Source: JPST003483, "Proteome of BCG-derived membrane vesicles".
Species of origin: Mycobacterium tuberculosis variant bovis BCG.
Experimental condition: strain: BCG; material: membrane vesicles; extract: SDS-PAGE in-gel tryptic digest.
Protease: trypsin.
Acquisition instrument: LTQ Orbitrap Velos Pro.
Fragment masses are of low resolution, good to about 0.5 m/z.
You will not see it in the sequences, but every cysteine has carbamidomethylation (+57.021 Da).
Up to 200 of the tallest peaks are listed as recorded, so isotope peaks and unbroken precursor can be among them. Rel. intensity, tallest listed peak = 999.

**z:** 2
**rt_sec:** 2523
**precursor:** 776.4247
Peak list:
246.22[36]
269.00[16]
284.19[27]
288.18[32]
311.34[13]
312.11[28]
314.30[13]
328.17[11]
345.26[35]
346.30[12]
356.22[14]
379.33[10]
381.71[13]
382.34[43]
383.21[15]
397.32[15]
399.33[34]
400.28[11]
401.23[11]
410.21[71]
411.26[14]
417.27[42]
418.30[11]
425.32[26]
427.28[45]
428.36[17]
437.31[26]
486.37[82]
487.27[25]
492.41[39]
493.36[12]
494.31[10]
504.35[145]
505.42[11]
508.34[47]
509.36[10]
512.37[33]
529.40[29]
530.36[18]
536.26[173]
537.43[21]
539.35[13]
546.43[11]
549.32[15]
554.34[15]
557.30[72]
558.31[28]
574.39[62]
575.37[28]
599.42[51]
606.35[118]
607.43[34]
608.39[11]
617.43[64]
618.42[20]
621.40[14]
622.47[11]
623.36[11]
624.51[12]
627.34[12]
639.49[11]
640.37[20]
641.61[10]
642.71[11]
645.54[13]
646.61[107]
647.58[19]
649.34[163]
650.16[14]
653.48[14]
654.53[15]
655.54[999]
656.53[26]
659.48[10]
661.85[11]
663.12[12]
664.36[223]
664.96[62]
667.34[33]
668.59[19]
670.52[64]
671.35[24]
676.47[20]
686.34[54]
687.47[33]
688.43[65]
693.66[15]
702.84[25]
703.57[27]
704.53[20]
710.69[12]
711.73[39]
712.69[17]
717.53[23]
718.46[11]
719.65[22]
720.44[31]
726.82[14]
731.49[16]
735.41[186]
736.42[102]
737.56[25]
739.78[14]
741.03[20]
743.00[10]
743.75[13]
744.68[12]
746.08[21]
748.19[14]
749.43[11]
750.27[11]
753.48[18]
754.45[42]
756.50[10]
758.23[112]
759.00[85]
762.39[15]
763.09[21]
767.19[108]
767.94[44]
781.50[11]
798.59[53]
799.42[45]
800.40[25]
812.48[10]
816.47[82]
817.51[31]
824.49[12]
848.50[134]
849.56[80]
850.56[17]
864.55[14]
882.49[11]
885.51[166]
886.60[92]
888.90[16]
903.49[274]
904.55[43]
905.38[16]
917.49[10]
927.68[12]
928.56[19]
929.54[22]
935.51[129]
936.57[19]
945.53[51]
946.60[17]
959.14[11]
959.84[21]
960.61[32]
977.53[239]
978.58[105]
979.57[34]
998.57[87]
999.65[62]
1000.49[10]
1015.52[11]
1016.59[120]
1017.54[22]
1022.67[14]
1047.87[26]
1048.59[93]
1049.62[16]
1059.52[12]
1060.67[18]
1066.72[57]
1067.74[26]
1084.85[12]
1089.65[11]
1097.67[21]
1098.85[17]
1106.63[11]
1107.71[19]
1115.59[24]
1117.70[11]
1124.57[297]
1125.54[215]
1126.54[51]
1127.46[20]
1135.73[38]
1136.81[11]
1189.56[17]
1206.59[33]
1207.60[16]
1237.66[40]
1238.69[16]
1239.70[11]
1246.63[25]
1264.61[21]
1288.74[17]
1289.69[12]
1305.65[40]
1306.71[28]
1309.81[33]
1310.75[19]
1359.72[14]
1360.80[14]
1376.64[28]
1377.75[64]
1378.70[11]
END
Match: unknown
Neutral mass: 1550.835 Da